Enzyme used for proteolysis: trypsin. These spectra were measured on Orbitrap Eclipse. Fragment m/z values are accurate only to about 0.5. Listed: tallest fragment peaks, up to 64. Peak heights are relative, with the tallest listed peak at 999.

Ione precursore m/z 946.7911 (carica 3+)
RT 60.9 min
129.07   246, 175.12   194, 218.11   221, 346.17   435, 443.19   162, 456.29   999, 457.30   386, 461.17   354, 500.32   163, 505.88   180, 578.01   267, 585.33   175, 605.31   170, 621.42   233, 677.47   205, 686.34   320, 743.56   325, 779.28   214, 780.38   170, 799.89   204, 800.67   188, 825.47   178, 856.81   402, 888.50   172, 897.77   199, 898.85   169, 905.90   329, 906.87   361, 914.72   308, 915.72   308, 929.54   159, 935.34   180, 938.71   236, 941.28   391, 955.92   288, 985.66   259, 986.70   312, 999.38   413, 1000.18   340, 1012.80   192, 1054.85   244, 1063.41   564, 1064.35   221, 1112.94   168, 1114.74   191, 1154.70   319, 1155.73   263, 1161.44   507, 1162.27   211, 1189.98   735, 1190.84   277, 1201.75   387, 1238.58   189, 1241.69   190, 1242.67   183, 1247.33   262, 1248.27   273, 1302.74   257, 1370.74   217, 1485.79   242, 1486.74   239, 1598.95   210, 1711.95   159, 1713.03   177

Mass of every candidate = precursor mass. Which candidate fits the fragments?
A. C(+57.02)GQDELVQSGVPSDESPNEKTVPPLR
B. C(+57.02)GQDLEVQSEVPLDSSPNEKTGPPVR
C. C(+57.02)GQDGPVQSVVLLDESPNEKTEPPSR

C. Totals of matched b and y ions: 6 for A, 6 for B and 27 for C.

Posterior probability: 0.99
What each peak is: 175.12 = y(1), 456.29 = y(4), 585.33 = y(5), 686.34 = y(6), 1154.70 = y(10), 578.01 = y(10)(2+), 1241.69 = y(11), 621.42 = y(11)(2+), 1370.74 = y(12), 1485.79 = y(13), 743.56 = y(13)(2+), 1711.95 = y(15), 856.81 = y(15)(2+), 905.90 = y(16)(2+), 955.92 = y(17)(2+), 999.38 = y(18)(2+), 1063.41 = y(19)(2+), 1112.94 = y(20)(2+), 1161.44 = y(21)(2+), 1189.98 = y(22)(2+), 1247.33 = y(23)(2+), 218.11 = b(2), 346.17 = b(3), 461.17 = b(4), 929.54 = b(9), 677.47 = b(13)(2+), 1012.80 = b(19)(2+), 443.19 = b(4)-H2O, 457.30 = y(4)+i, 1155.73 = y(10)+i, 1242.67 = y(11)+i, 1486.74 = y(13)+i, 1713.03 = y(15)+i